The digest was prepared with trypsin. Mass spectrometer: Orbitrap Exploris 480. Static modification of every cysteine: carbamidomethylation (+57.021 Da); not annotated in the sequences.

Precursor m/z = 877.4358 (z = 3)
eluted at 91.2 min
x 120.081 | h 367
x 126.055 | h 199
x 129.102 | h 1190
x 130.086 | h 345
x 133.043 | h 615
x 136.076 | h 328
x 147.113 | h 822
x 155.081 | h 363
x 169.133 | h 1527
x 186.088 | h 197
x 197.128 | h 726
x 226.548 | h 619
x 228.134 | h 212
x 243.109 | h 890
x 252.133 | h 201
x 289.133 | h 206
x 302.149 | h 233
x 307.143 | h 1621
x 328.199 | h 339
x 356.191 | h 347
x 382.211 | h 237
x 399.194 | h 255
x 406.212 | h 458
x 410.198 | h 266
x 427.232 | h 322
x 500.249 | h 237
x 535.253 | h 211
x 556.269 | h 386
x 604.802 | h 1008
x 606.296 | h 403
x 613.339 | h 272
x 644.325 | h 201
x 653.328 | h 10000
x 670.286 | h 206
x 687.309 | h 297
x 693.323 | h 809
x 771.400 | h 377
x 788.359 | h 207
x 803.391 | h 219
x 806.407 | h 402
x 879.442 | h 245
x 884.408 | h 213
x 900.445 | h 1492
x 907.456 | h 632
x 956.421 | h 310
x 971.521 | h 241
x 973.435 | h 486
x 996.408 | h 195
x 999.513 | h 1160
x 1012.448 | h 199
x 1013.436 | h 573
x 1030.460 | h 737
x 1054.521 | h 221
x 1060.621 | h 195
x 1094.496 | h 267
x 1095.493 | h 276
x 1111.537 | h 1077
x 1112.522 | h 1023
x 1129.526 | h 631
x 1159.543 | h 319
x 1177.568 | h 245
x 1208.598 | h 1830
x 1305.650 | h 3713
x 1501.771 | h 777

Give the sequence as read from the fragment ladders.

Precursor (3+) at m/z 877.4358: neutral mass 2629.286 Da.

y ions: C-terminus first, starting mass water plus a proton (19.018):
y1 147.113: +128.095 = K
y2 307.143: +160.030 = C(+57.02)
y3 406.212: +99.069 = V
y4 535.253: +129.041 = E
y5 606.296: +71.043 = A
y6 693.323: +87.027 = S
y7 806.407: +113.084 = L/I
y8 907.456: +101.049 = T
y9 1054.521: +147.065 = F
y10 1111.537: +57.016 = G
y11 1208.598: +97.061 = P
y12 1305.650: +97.052 = P
y14 1501.771: +196.121 = possibly P + V
Final y -> MH+: 1128.52 = an unread stretch

From the N-terminus, the b series, with one proton (1.007) as its origin:
b ion 243.109: +242.102 = possibly N + Q
b ion 356.191: +113.082 = L/I
b ion 427.232: +71.041 = A
b ion 556.269: +129.037 = E
b ion 687.309: +131.040 = M
b ion 788.359: +101.050 = T
b ion 973.435: +185.076 = possibly A + N, or G + Q
b ion 1030.460: +57.025 = G
b ion 1129.526: +99.066 = V

The steps fix [gap 242.102]LAEMT[gap 185.076]GV[gap 196.121]PPGFTLSAEVCK, where a mass stands for residues that they leave open. I and L are not distinguished.

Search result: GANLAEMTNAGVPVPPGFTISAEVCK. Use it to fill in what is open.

The gap of 242.102 is GAN, calculated 242.102.
The gap of 185.076 is NA, calculated 185.080.
The gap of 196.121 is PV, calculated 196.121.
Calculated mass 2629.288 Da; observed 2629.286 Da.

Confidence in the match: confident
Fragment ions:
120.081	F immonium
129.102	y1-18
130.086	y1-17
133.043	C(cam) immonium
147.113	y1
155.081	PG internal
169.133	VP-28 internal
186.088	AN internal
197.128	VP internal
228.134	NL internal
243.109	b3
252.133	PPG internal
289.133	y2-18
302.149	PGF internal
307.143	y2
328.199	a4
356.191	b4
406.212	y3
427.232	b5
500.249	PPGFT internal
535.253	y4
556.269	b6
604.802	y11^2
606.296	y5
644.325	y12-18^2
653.328	y12^2
670.286	b7-17
687.309	b7
693.323	y6
788.359	b8
806.407	y7
907.456	y8
956.421	b10-17
973.435	b10
1012.448	b11-18
1013.436	b11-17
1030.460	b11
1054.521	y9
1111.537	y10
1129.526	b12
1208.598	y11
1305.650	y12
1501.771	y14